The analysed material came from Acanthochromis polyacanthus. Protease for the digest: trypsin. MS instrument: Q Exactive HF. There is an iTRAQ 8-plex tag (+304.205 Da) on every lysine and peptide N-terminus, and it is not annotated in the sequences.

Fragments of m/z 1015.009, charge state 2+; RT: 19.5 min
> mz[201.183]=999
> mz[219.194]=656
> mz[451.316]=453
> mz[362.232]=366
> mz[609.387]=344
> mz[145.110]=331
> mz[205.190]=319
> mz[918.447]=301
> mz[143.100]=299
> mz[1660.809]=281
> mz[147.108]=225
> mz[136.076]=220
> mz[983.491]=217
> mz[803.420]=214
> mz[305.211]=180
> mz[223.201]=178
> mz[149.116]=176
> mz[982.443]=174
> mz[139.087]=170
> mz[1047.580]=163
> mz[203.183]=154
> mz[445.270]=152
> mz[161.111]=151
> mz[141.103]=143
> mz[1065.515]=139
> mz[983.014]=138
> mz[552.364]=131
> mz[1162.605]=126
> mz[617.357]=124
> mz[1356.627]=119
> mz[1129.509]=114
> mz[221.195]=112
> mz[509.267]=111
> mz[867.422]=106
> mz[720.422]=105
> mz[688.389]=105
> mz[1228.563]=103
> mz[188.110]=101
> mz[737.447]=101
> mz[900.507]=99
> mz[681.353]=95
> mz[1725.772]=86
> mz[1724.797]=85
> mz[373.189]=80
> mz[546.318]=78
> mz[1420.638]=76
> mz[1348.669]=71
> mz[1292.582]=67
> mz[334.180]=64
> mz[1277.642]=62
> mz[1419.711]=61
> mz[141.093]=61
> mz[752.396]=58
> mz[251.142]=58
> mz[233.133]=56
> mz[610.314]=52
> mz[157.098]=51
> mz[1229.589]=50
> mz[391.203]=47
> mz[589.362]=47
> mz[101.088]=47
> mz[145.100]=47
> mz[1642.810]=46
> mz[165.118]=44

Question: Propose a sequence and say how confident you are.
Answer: GM(ox)TAADDFYQGTK (near certain)

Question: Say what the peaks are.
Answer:
Imm-Y 136.076
cleaved tag 305.211
b1+ 362.232
b2-CH4SO+ 445.270
y1+ 451.316
b2+ 509.267
b3-CH4SO+ 546.318
y2+ 552.364
y3+ 609.387
b3+ 610.314
b4-CH4SO+ 617.357
b4+ 681.353
b5-CH4SO+ 688.389
y4-NH3+ 720.422
y4+ 737.447
b5+ 752.396
b6-CH4SO+ 803.420
b6+ 867.422
y5+ 900.507
b7-CH4SO+ 918.447
b7+ 982.443
prec-CH4SO++ 983.014
y6+ 1047.580
b8-CH4SO+ 1065.515
b8+ 1129.509
y7+ 1162.605
y8+ 1277.642
b9+ 1292.582
y9+ 1348.669
y10+ 1419.711
b10+ 1420.638

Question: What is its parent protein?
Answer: Dihydropyrimidinase-related protein 2 (A0A3Q1GS24), residues 158 to 170 (other genes whose proteins hold it: 1).